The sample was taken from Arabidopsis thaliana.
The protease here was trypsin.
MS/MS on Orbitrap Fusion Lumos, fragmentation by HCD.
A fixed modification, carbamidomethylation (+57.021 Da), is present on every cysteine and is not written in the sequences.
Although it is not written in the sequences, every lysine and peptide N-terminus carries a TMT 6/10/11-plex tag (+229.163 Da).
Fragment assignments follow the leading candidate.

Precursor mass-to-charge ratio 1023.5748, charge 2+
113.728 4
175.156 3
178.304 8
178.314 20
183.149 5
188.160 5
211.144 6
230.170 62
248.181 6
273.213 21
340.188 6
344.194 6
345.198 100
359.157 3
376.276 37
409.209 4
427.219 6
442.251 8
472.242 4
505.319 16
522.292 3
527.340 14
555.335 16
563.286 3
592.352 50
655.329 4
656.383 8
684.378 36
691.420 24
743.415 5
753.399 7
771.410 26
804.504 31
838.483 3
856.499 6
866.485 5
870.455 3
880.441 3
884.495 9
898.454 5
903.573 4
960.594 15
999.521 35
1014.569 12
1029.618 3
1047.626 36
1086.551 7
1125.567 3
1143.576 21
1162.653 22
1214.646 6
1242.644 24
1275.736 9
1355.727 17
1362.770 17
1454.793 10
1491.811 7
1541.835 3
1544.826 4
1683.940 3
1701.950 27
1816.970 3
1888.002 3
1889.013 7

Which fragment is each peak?
- y1 +K, 376.276
- y2 +E, 505.319
- y3 +S, 592.352
- y4 +V, 691.420
- y5 +L, 804.504
- y6 +V, 903.573
- y7 +G, 960.594
- y8 +S, 1047.626
- y9 +D, 1162.653
- y10 +I, 1275.736
- y11 +S, 1362.770
- y12 +E, 1491.811
- y14 +PL, 1701.950
- b1 +D, 345.198
- b2 +P, 442.251
- b3 +L, 555.335
- b4 +E, 684.378
- b5 +S, 771.410
- b6 +I, 884.495
- b7 +D, 999.521
- b8 +S, 1086.551
- b9 +G, 1143.576
- b10 +V, 1242.644
- b11 +L, 1355.727
- b12 +V, 1454.793
- b13 +S, 1541.835
- y8-H2O, 1029.618
- y14-H2O, 1683.940
- b5-H2O, 753.399
- b6-H2O, 866.485
- b9-H2O, 1125.567
- a3, 527.340
- a4, 656.383
- a5, 743.415
- a6, 856.499
- a10, 1214.646
- precursor-H2O++, 1014.569
- internal PL-CO, 183.149
- internal PL, 211.144
- internal PLE, 340.188
- internal DSGV, 359.157
- internal PLES, 427.219
- internal PLESID, 655.329
- whole tag, 230.170

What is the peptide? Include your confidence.
#1 DPLESIDSGVLVSEK (confidence 0.99)